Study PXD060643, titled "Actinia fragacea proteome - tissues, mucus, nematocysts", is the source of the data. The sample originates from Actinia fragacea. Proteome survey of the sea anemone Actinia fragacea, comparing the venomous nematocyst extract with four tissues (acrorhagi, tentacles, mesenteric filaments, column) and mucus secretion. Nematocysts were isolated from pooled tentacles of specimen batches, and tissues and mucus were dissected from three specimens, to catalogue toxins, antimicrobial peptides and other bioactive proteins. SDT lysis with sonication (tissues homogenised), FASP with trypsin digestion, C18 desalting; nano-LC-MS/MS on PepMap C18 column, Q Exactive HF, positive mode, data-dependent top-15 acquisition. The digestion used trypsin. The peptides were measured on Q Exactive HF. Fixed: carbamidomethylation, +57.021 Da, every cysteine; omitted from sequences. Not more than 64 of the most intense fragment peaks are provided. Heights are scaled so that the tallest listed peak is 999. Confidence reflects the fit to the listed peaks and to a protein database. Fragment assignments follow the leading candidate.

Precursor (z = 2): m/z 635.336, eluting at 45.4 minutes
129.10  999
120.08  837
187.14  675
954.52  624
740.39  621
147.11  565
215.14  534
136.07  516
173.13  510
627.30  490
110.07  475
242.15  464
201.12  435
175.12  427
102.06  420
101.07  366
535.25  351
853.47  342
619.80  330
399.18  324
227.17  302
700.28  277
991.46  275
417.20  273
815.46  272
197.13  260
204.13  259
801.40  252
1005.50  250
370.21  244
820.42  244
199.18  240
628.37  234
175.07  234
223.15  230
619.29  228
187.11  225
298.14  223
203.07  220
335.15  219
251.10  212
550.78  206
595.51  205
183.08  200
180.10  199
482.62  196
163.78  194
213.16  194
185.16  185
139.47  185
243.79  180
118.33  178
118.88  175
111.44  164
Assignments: {"110.07": "H immonium", "129.10": "y1-H2O", "147.11": "y1", "175.07": "a2", "203.07": "b2", "298.14": "b3-H2O", "399.18": "b4-H2O", "417.20": "b4", "627.30": "y5", "740.39": "y6", "853.47": "y7", "954.52": "y8"}
Proposed peptides:
1. DSLTLIDDHLK (secure, 99%)
Mods: none
Formula: C55H92N14O20
Monoisotopic mass: 1268.6612 Da
Backbone bonds with an ion: 6 of 10
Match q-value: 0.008
From protein: Beta-lactamase-like 1 (LOC116296668, A0A6P8HVZ4)
Position in protein: 82-92
Neutral mass: 1268.657 Da
Stretches of unproven order: D1-S2, D7-L10